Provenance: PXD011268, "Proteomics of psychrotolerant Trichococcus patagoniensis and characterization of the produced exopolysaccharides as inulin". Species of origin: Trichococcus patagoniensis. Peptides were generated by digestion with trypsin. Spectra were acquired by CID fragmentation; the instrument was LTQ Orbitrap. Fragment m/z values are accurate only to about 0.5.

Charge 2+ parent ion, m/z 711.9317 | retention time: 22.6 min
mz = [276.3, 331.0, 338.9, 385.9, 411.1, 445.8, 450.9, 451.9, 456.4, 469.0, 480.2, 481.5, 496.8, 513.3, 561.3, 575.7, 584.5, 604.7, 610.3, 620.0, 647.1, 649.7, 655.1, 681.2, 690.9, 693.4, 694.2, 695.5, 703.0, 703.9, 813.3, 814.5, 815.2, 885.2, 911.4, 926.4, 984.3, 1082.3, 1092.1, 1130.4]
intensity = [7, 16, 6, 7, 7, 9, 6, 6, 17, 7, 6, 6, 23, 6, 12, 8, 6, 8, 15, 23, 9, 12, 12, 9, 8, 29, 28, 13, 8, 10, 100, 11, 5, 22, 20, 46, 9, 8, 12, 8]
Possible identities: {"IAAQILPAAKDGVR": "99%"}
Theoretical neutral mass: 1421.8354 Da | Precursor error: +9.4 ppm | Explained intensity: 43% | Cleavages seen: 6 of 13 | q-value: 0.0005 | Source protein: PTS system mannose-specific EIIAB component (C8U37_10881, A0A2T5IL11) | Residues: 114-127 | Order taken from the database: Q4-I5, P7-D11, G12-R14
Identified fragments:
813.3	y8
926.4	y9
620.0	y12²⁺
331.0	y3
610.3	b6
655.1	y13²⁺
814.5	y8+i
703.0	precursor-H2O²⁺
469.0	a5
480.2	b5-NH3
584.5	y11²⁺